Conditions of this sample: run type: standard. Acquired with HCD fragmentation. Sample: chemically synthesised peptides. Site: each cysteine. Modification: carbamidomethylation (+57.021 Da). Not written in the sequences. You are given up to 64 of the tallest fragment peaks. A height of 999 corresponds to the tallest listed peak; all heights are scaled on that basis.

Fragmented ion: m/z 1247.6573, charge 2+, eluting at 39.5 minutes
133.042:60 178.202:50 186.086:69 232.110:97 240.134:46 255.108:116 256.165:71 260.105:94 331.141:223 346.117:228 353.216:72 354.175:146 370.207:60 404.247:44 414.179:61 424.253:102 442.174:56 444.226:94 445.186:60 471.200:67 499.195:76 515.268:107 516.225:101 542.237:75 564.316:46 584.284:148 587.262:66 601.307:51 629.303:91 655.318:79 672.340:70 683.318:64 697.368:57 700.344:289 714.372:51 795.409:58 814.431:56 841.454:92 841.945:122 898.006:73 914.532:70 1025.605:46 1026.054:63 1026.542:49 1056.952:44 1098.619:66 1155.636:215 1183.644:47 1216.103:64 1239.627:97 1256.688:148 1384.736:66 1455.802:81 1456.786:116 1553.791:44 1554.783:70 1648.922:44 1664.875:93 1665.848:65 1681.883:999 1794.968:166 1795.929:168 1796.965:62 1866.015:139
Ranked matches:
- GQCVALALPEAQTGPSPRLGSLGSK	very strong
PTMs: only the fixed ones
Error: -0.4 ppm
Intensity explained: 60%
Bonds covered: 14 of 24
Neutral mass: 2493.300 Da
Stretches of unproven order: G1-Q2, P9-E10, P15-S16, P17-S21, L22-K25
Annotation:
* 133.042 = imm(C(cam))
* 186.086 = b2
* 232.110 = internal CV-CO
* 256.165 = internal ALA
* 260.105 = internal CV
* 331.141 = internal CVA
* 346.117 = b3
* 404.247 = y4
* 444.226 = internal CVAL
* 445.186 = b4
* 499.195 = b5-NH3
* 516.225 = b5
* 601.307 = a6
* 629.303 = b6
* 683.318 = b7-NH3
* 700.344 = b7
* 795.409 = b8-H2O
* 841.454 = y17^2
* 898.006 = y18^2
* 914.532 = y9
* 1098.619 = y11
* 1155.636 = y12
* 1256.688 = y13
* 1384.736 = y14
* 1455.802 = y15
* 1664.875 = y17-NH3
* 1681.883 = y17
* 1794.968 = y18
* 1866.015 = y19